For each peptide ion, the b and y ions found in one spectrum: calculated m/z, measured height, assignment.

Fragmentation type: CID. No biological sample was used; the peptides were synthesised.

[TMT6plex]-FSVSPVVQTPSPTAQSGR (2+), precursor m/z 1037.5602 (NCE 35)
(319.172, 20) y3
(377.239, 180) b1
(447.231, 40) y4
(464.271, 380) b2
(518.268, 40) y5
(563.339, 370) b3
(619.316, 10) y6
(650.371, 669) b4
(712.878, 20) y14 2+
(716.369, 150) y7
(747.424, 50) b5
(803.401, 40) y8
(846.492, 390) b6
(900.453, 809) y9
(945.561, 410) b7
(1001.501, 440) y10
(1073.619, 370) b8
(1129.560, 290) y11
(1174.667, 330) b9
(1228.628, 370) y12
(1327.696, 90) y13
(1358.752, 90) b11
(1424.749, 999) y14
(1511.781, 609) y15
(1556.852, 20) b13
(1610.850, 120) y16
(1627.889, 30) b14
(1697.882, 220) y17
(1755.948, 20) b15
(1900.001, 30) b17

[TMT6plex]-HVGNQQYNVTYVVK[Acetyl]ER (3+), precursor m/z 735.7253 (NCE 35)
(304.162, 50) y2
(319.185, 20) b4 2+
(367.229, 50) b1
(383.214, 100) b5 2+
(447.243, 230) b6 2+
(466.298, 50) b2
(474.267, 270) y3
(523.319, 20) b3
(528.775, 450) b7 2+
(573.336, 420) y4
(575.317, 20) y9 2+
(585.796, 529) b8 2+
(635.331, 939) b9 2+
(637.362, 80) b4
(656.848, 30) y10 2+
(672.404, 430) y5
(685.854, 250) b10 2+
(720.878, 10) y11 2+
(765.421, 80) b5
(767.386, 150) b11 2+
(784.907, 20) y12 2+
(816.920, 300) b12 2+
(835.467, 500) y6
(866.454, 180) b13 2+
(870.439, 10) y14 2+
(893.479, 110) b6
(919.973, 20) y15 2+
(936.515, 999) y7
(951.507, 180) b14 2+
(1016.029, 140) b15 2+
(1035.583, 180) y8
(1056.542, 60) b7
(1149.626, 220) y9
(1170.585, 20) b8
(1269.654, 30) b9
(1312.690, 90) y10

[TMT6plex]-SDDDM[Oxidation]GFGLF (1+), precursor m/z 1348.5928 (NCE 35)
(432.229, 140) b2
(547.256, 390) b3
(662.283, 879) b4
(802.344, 100) y7
(809.318, 90) b5
(866.340, 70) b6
(1013.408, 330) b7
(1032.398, 140) y9
(1070.430, 250) b8
(1183.514, 999) b9